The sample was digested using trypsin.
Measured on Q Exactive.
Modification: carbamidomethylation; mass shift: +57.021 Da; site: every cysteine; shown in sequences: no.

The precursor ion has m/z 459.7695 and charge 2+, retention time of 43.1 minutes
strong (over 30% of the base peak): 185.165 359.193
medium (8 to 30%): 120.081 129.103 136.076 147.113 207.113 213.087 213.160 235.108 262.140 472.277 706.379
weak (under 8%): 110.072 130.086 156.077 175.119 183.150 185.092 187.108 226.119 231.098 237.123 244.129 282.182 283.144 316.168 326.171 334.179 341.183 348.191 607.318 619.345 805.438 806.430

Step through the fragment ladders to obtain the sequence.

At charge 2+, a precursor m/z of 459.7695 gives a neutral mass of 917.524 Da.

y series, read from the C-terminus, beginning at water plus a proton (19.018):
y1 147.113: +128.095 = K
y2 262.140: +115.027 = D
y3 359.193: +97.053 = P
y4 472.277: +113.084 = L/I
y5 619.345: +147.068 = F
y6 706.379: +87.034 = S
Subtract the last y ion from the whole peptide (MH+): 212.15 = maybe L/I + V; order not shown

These singly charged ions give only part of the sequence: [gap 212.15]SFLPDK. L = Leu or Ile.

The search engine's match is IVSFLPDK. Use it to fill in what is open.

212.15: IV, 212.152 by calculation
Total: 917.522 Da calculated, 917.524 Da from the precursor.

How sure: high
Fragment annotation: 147.113: y1, 262.140: y2, 359.193: y3, 472.277: y4, 619.345: y5, 706.379: y6, 213.160: b2, 129.103: y1-H2O, 130.086: y1-NH3, 244.129: y2-H2O, 341.183: y3-H2O, 282.182: b3-H2O, 185.165: a2, 185.092: PD-CO internal, 187.108: VS internal, 207.113: SF-CO internal, 213.087: PD internal, 235.108: SF internal, 316.168: VSF-H2O internal, 326.171: LPD internal, 334.179: VSF internal, 348.191: SFL internal, 120.081: imm. F